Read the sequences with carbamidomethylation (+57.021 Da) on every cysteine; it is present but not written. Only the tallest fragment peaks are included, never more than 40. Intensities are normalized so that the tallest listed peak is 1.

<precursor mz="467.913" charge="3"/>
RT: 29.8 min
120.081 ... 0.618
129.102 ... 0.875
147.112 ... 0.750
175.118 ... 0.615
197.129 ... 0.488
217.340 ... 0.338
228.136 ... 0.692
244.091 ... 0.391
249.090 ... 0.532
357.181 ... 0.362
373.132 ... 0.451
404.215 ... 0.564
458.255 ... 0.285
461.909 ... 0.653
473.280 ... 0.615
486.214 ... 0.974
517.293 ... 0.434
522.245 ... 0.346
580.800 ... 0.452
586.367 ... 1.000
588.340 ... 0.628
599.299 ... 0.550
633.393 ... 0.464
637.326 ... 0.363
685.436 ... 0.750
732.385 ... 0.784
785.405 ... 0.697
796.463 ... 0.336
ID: INEEIAGSALEQK 99%
PTMs: none
Share of listed intensity explained: 55%
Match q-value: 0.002
Taxon: Caenorhabditis elegans
Measured neutral mass: 1400.717 Da
Fragment assignments: 486.214 -> b4, 129.102 -> y1-H2O, 732.385 -> y7, 147.112 -> y1, 785.405 -> y8-H2O, 228.136 -> b2, 461.909 -> parent-H2O³⁺, 588.340 -> y5, 404.215 -> y3, 599.299 -> b5, 373.132 -> internal NEE, 517.293 -> y4, 244.091 -> internal NE, 357.181 -> b3

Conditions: Source species: Caenorhabditis elegans. Recorded for this sample: material: embryos; treatment: heat stress (26 °C); extract: GFP-Trap immunoprecipitation. The proteins were cleaved with trypsin. The instrument was Orbitrap Exploris 480, and the fragmentation method was HCD.